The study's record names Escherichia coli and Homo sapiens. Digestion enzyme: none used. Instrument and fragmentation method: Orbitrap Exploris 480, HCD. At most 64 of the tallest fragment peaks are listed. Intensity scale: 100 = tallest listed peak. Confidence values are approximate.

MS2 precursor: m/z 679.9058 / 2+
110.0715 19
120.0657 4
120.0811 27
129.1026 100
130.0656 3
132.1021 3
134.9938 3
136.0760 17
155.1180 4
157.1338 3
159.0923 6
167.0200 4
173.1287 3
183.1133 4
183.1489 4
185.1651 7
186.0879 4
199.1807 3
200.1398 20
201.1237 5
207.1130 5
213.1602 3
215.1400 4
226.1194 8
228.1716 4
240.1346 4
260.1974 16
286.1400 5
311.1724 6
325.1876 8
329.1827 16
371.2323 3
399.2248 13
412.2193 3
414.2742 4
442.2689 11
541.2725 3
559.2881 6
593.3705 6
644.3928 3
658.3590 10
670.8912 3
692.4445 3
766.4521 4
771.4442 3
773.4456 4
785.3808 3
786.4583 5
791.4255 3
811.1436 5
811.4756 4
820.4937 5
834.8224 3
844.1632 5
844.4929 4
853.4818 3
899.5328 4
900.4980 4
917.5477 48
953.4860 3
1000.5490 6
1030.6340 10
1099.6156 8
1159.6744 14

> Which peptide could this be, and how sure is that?
AKELPQVSFVKL [99%]

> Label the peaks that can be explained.
132.10: y1 +L
260.20: y2 +K
593.37: y5 +SFV
820.49: y7 +QV
917.55: y8 +P
1030.63: y9 +L
1159.67: y10 +E
644.39: y11^2 +K
200.14: b2 +AK
329.18: b3 +E
442.27: b4 +L
766.45: b7 +PQV
853.48: b8 +S
1000.55: b9 +F
1099.62: b10 +V
899.53: y8-18
183.11: b2-17
311.17: b3-18
325.19: b6-18^2
414.27: a4
226.12: int(PQ)
228.17: int(VK)
371.23: int(KEL)
412.22: int(PQVS)
559.29: int(PQVSF)
658.36: int(PQVSFV)
120.08: immonium F

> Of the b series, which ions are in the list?
b2, b3, b4, b7, b8, b9 and b10.

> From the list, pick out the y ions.
y1, y2, y5, y7, y8, y9, y10 and y11.

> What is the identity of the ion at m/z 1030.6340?
m/z 1030.6340 is due to y9, that is, the last 9 residues (LPQVSFVKL), charge 1+.